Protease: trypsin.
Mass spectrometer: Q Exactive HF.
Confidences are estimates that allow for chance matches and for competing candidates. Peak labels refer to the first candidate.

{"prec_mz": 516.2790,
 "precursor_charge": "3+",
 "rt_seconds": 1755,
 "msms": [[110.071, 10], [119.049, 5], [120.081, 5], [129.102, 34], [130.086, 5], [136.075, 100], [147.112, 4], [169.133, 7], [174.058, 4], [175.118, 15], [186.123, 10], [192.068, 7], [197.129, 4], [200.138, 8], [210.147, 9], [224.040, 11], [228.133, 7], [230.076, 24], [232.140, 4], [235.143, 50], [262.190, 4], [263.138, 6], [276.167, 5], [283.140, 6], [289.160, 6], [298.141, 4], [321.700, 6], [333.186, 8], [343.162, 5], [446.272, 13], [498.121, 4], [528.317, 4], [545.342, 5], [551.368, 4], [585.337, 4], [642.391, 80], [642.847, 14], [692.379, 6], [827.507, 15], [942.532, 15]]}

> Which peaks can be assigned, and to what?
175.12	y1
232.14	y2
333.19	y3
446.27	y4
545.34	y5
642.39	y6
321.70	y6²⁺
827.51	y8
942.53	y9
528.32	y10²⁺
585.34	y11²⁺
642.85	y12²⁺
692.38	y13²⁺
263.14	b2
235.14	a2
169.13	PV-CO internal
186.12	GK internal
197.13	PV internal
200.14	NL-CO internal
228.13	NL internal
230.08	DN internal
343.16	DNL internal
136.08	imm Y

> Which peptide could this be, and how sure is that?
YVDNLDGKPVLTGR - 0.99

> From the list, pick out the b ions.
b2.

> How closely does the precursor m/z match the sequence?
From the calculated m/z, 516.2790, an error of 0.0 ppm follows.